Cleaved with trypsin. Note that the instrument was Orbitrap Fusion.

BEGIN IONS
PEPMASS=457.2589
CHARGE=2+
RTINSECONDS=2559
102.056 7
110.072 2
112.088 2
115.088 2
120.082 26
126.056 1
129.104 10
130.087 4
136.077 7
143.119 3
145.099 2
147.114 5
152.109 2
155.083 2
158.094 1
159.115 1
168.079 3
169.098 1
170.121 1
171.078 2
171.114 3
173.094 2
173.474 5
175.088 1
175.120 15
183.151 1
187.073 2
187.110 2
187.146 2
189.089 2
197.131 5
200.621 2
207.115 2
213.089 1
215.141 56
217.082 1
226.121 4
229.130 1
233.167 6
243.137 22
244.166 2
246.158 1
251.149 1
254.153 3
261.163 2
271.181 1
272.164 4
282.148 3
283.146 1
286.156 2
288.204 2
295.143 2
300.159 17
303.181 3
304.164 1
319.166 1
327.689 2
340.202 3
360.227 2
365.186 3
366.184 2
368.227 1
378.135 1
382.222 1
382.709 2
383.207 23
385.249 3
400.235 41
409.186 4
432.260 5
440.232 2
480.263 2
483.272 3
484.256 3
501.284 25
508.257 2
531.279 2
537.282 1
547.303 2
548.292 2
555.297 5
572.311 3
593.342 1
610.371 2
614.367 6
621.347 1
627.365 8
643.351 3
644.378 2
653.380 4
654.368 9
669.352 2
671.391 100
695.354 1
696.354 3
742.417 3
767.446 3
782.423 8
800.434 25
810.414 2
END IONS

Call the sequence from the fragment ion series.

Taking the precursor at m/z 457.2589 with its charge of 2+, we get a neutral mass of 912.503 Da.

Series: y; read from: C-terminus; start: water plus a proton (19.018):
y1 175.120: +156.102 = R
y2 246.158: +71.038 = A
y3 303.181: +57.023 = G
y4 400.235: +97.054 = P
y5 501.284: +101.049 = T
y6 614.367: +113.083 = L/I
y7 671.391: +57.024 = G
y8 800.434: +129.043 = E
Final y -> MH+: 113.08 = L/I

From a start of one proton (1.007), the b ions read from the N-terminal end:
b2 243.137: +242.130 = a gap, perhaps E + L/I, or K + N
b3 300.159: +57.022 = G

The matched peptide reads LEGLTPGAR and has a calculated mass of 912.503 Da. Caveat: nothing in these steps tells L from I.

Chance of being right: 99%
Fragment matches:
  102.056 imm(E)
  112.088 imm(R-NH3)
  143.119 int GL-CO
  155.083 int PG
  158.094 y1-NH3
  171.114 int GL
  175.120 y1
  187.073 int EG
  200.621 y4 2+
  215.141 a2
  226.121 int PGA
  229.130 y2-NH3
  243.137 b2
  246.158 y2
  272.164 a3
  282.148 b3-H2O
  286.156 y3-NH3
  300.159 b3
  303.181 y3
  327.689 y7-NH3 2+
  382.222 y4-H2O
  383.207 y4-NH3
  400.235 y4
  483.272 y5-H2O
  484.256 y5-NH3
  501.284 y5
  593.342 b6-H2O
  614.367 y6
  653.380 y7-H2O
  654.368 y7-NH3
  671.391 y7
  782.423 y8-H2O
  800.434 y8